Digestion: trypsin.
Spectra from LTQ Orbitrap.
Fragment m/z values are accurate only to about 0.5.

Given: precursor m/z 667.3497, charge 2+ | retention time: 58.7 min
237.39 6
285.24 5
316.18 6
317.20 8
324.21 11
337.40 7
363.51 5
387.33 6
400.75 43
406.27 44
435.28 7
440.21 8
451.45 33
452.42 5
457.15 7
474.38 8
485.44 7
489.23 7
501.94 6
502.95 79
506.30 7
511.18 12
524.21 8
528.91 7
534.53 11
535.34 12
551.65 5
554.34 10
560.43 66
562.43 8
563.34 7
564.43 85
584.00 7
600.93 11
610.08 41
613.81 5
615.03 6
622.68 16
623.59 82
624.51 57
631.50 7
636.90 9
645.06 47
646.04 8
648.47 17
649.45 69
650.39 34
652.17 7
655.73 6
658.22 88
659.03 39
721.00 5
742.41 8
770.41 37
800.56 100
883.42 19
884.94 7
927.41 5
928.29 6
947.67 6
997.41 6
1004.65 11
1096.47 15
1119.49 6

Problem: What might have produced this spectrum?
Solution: DVDGFHVINVGR[+6.0201]
Certainty: 0.99

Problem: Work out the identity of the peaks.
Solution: 337.40: y3, 387.33: b4, 400.75: y7++, 451.45: y4, 452.42: y4 isotope, 474.38: y8++, 502.95: y9++, 506.30: a5, 534.53: b5, 560.43: y10++, 564.43: y5, 600.93: y11-H2O++, 610.08: y11++, 658.22: parent-H2O++, 742.41: a7, 770.41: b7, 800.56: y7, 883.42: b8, 947.67: y8, 997.41: b9, 1004.65: y9, 1096.47: b10

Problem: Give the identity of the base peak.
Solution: For m/z 800.56, the assignment is y7: the last 7 residues (HVINVGR), charge 1+.

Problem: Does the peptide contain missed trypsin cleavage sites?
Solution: No missed sites.

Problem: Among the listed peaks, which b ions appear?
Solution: b4, b5, b7, b8, b9 and b10.

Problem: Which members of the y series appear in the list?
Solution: y3, y4, y5, y7, y8, y9, y10 and y11.